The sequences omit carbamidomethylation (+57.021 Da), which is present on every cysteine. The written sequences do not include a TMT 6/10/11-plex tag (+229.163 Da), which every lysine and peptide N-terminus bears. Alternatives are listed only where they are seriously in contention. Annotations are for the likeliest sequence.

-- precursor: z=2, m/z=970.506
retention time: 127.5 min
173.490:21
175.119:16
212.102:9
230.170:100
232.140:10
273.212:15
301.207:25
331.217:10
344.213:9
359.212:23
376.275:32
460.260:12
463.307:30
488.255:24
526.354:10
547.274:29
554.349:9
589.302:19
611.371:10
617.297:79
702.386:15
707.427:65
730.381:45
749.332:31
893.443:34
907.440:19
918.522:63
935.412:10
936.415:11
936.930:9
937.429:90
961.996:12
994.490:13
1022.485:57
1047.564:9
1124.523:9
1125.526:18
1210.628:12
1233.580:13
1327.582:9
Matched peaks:
int PN: 212.102
tag ion: 230.170
a1: 331.217
b1: 359.212
y1: 376.275
a2: 460.260
y2: 463.307
b2: 488.255
a3: 589.302
b3: 617.297
a4: 702.386
y4: 707.427
b4: 730.381
b5: 893.443
y6: 918.522
parent-NH3 2+: 961.996
a6: 994.490
b6: 1022.485
y7: 1047.564
y8: 1210.628
b8: 1233.580
Likeliest peptide: EEEIYEPNPFSK
Confidence in the match: very strong
Species: Sus scrofa; Stretches of unproven order: P7-N8, P9-F10

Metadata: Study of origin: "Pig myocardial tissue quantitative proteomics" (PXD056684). The origin of the sample is Sus scrofa domesticus. Sample conditions: strain: Large White; material: myocardial tissue. The protein sample was treated with trypsin for digestion. Instrument used: Orbitrap Fusion. Fragmentation used: HCD.